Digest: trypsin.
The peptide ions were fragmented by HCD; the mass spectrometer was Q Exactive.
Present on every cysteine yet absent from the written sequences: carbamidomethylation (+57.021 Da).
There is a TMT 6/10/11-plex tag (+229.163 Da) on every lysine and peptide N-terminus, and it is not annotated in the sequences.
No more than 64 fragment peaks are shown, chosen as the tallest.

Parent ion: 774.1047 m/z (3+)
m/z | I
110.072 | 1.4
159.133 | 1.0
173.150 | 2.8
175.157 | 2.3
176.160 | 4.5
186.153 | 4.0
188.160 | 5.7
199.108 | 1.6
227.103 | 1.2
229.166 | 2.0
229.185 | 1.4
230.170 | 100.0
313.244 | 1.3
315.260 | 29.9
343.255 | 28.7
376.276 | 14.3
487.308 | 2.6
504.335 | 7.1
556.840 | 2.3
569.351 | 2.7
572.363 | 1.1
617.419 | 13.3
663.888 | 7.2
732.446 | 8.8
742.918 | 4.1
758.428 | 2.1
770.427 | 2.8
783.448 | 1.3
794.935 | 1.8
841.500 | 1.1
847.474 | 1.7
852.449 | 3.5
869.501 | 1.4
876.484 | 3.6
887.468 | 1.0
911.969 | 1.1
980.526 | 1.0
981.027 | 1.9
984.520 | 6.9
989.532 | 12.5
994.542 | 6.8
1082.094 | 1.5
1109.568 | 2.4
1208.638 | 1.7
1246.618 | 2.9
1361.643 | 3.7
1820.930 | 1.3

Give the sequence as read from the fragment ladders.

The precursor m/z of 774.1047 at charge 3+ translates to a neutral mass of 2319.292 Da.

y ladder, read from the C-terminal end, beginning with water plus a proton (19.018):
y1 376.276: +357.258 = K(+229.16)
y2 504.335: +128.059 = Q
y3 617.419: +113.084 = L/I
y4 732.446: +115.027 = D
y5 847.474: +115.028 = D
y6 994.542: +147.068 = F
y7 1109.568: +115.026 = D
y8 1208.638: +99.070 = V
From the final y ion to the full peptide (MH+): 1111.66 = a stretch of undetermined residues

b ladder, starting at 1.007 for a proton, read from the N-terminus:
b1 343.255: +342.248 = L/I with the terminal +229.16
b3 569.351: +226.096 = possibly E + P (order not shown)

From b 569.351, y 1208.638 and the neutral mass: 543.32 = possibly K(+229.16) + W (order not shown)

These steps get as far as L<226.096><543.32>VDFDDLQK, leaving the gaps open. L stands for leucine or isoleucine, which have the same mass.

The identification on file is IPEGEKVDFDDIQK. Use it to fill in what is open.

- PE: calculated 226.095, observed 226.096
- GEK[TMT6plex]: calculated 543.322, observed 543.32
Total: 2319.293 Da calculated, 2319.292 Da from the precursor.

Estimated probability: 0.99
Identified fragments: 376.276: y1, 504.335: y2, 617.419: y3, 732.446: y4, 847.474: y5, 994.542: y6, 1109.568: y7, 1208.638: y8, 783.448: y9++, 876.484: y11++, 989.532: y13++, 343.255: b1, 569.351: b3, 556.840: b6++, 663.888: b8++, 794.935: b10++, 852.449: b11++, 487.308: y2-NH3, 980.526: y13-H2O++, 981.027: y13-NH3++, 315.260: a1, 199.108: internal PE-CO, 227.103: internal PE, 572.363: internal KVD, 770.427: internal PEGEK, 230.170: intact tag